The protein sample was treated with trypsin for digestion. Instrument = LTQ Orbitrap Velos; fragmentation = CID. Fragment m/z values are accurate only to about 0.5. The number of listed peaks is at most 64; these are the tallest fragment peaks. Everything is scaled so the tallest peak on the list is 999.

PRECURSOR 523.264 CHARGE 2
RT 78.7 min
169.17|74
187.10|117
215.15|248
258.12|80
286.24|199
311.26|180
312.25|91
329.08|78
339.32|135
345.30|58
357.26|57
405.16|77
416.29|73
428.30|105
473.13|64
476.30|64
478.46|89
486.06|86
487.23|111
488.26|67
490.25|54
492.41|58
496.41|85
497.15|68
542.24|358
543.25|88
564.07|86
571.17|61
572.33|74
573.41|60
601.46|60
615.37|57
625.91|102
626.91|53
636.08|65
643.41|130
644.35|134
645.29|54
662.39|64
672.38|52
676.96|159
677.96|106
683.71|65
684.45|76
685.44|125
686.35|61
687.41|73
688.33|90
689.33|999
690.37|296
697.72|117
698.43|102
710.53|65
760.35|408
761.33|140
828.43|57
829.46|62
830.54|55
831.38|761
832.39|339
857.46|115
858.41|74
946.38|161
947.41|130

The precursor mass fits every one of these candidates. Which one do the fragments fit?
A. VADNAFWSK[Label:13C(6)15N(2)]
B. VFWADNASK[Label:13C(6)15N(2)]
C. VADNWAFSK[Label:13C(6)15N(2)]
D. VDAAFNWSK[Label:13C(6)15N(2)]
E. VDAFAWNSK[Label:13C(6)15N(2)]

Option: D; peptide: VDAAFNWSK[Label:13C(6)15N(2)].

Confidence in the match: secure
Labelled peaks: 428.30 y3; 542.24 y4; 689.33 y5; 345.30 y5 2+; 760.35 y6; 831.38 y7; 416.29 y7 2+; 946.38 y8; 215.15 b2; 286.24 b3; 357.26 b4; 672.38 y5-NH3; 187.10 a2; 258.12 a3; 476.30 a5; 543.25 y4 iso1; 690.37 y5 iso1; 761.33 y6 iso1; 832.39 y7 iso1